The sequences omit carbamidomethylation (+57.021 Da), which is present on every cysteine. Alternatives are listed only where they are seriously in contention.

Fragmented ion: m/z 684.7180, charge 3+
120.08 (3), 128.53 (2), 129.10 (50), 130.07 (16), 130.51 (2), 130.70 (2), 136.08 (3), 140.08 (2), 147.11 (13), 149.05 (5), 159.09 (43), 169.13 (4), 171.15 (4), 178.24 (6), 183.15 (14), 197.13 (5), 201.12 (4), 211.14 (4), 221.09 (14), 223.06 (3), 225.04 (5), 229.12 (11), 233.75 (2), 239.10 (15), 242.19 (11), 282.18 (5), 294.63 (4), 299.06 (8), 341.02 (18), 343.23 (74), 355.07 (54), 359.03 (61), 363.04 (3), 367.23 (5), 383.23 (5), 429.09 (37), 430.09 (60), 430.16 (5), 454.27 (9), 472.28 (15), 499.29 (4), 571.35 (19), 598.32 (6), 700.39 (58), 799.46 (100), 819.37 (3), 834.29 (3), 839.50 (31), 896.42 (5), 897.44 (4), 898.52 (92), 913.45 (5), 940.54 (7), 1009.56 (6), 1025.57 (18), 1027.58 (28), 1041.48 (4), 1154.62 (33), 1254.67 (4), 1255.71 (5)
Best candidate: IKPIATTNWEVVEVEPVK
Estimated probability: 0.99
Monoisotopic mass: 2051.1303 Da | Error: +0.9 ppm | Share of listed intensity explained: 63% | Backbone bonds with an ion: 10 of 17
Explained peaks:
mz,ion
147.11,y1
343.23,y3
472.28,y4
571.35,y5
700.39,y6
799.46,y7
898.52,y8
1027.58,y9
242.19,b2
839.50,b8
1025.57,b9
1154.62,b10
129.10,y1-H2O
454.27,y4-H2O
1009.56,y9-H2O
598.32,y10-H2O++
169.13,int. PV-CO
183.15,int. PI-CO
197.13,int. PV
201.12,int. EV-CO
211.14,int. PI
229.12,int. EV
282.18,int. PIA
383.23,int. PIAT
159.09,immonium W

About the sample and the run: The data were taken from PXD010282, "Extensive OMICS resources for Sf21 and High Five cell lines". The study's record names Spodoptera frugiperda and Trichoplusia ni. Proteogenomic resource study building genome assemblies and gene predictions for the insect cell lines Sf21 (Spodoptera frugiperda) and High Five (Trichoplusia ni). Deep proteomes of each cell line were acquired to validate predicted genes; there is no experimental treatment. The sample: strain: High Five; material: cells; extract: tryptic peptides, high pH reversed-phase prefractionated; method: MaxQuant Andromeda peak list, HCD FTMS. Digestion enzyme: trypsin. Peaks come from MaxQuant's processed lists, in which most multiply charged fragments are given as 1+.